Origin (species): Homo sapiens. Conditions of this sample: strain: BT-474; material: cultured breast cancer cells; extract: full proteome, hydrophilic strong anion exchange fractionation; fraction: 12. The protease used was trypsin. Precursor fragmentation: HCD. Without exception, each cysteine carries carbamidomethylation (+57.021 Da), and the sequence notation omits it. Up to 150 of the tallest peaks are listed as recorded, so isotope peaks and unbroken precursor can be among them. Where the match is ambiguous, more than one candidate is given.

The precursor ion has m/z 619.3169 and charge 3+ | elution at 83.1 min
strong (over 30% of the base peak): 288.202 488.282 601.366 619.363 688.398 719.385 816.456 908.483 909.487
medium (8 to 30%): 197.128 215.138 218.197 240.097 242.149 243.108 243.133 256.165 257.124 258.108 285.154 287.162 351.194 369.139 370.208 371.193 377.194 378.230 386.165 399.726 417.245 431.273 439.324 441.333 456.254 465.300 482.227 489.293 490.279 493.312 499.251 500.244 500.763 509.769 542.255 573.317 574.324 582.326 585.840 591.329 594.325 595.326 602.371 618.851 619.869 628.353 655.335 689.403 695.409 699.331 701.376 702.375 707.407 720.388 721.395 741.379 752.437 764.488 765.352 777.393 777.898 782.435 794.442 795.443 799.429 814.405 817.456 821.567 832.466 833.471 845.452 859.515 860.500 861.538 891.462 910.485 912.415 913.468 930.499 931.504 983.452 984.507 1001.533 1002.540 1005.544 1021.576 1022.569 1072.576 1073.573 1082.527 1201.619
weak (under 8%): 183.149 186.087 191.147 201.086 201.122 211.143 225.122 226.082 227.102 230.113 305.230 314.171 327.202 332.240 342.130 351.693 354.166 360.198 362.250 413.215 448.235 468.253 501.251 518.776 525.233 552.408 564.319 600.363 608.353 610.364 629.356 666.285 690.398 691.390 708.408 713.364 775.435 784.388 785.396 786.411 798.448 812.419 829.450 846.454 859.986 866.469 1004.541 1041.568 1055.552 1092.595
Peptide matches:
- (+43.01)-LQQELEAANQSLAELR (99%)
Elemental formula: C77H130N24O29 | Calculated monoisotopic mass: 1854.9436 Da | Precursor mass error: -7.9 ppm | Matched intensity: 35% | From protein: GRIP1-associated protein 1 (GRIPAP1, Q4V328) | Protein positions: 281-296
Identified fragments: int AAN 257.124; b2 285.154; y2 288.202; int LEA 314.171; int QEL 371.193; int QQE 386.165; y7-H2O++ 399.726; b3 413.215; y3 417.245; y4 488.282; int QQEL 499.251; b4-NH3 525.233; b4 542.255; y5 601.366; y5 M+1 602.371; b5 655.335; y6 688.398; y6 M+1 689.403; y13-H2O++ 713.364; y14-H2O++ 777.393; y14-NH3++ 777.898; b6 784.388; b6 M+1 785.396; y14++ 786.411; y7-H2O 798.448; y7-NH3 799.429; y7 816.456; y7 M+1 817.456; y8-NH3 913.468; y8 930.499; y8 M+1 931.504; y9-NH3 984.507; y9 1001.533; y9 M+1 1002.540; y10-NH3 1055.552; y10 1072.576; y10 M+1 1073.573; y11 1201.619